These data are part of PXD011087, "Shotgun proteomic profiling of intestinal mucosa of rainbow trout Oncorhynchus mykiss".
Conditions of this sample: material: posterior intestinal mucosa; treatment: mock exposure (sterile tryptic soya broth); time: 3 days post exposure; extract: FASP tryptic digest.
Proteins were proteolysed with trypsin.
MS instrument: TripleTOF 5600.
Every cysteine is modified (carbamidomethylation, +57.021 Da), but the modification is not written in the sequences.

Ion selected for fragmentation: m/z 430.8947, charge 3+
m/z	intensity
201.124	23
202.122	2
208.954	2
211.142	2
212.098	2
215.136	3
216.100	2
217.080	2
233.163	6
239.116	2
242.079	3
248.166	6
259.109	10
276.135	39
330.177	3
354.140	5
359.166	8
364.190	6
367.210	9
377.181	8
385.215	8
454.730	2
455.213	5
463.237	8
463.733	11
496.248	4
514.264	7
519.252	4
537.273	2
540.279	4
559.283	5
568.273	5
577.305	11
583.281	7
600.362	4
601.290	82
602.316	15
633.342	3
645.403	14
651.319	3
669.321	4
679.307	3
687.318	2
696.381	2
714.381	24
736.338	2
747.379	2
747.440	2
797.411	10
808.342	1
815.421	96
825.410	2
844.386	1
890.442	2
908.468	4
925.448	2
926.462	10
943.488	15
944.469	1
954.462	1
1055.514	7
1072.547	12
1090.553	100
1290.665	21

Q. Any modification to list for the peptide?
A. No modification to report.

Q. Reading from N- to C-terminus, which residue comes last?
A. Lysine (K)

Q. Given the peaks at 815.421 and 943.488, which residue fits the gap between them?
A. Gap: 128.067 | Match: glutamine (Q) | Residue mass: 128.059

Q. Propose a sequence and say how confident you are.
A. SLFQTISEHTK (confidence 0.99)

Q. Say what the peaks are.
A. y3 385.215; y4 514.264; y5 601.290; y6 714.381; y7 815.421; y8 943.488; y9 1090.553; y9(3+) 364.190; y10(2+) 602.316; b2 201.124; b5 577.305; y3-H2O 367.210; y4-H2O 496.248; y5-H2O 583.281; y6-H2O 696.381; y7-H2O 797.411; y8-NH3 926.462; y8-H2O(2+) 463.237; y8-NH3(2+) 463.733; y9-H2O 1072.547; y9-NH3(2+) 537.273; b3-H2O 330.177; b5-H2O 559.283; precursor 1290.665; internal-SE 217.080; internal-HT 239.116; internal-FQ 276.135; internal-SEH 354.140; internal-FQT 377.181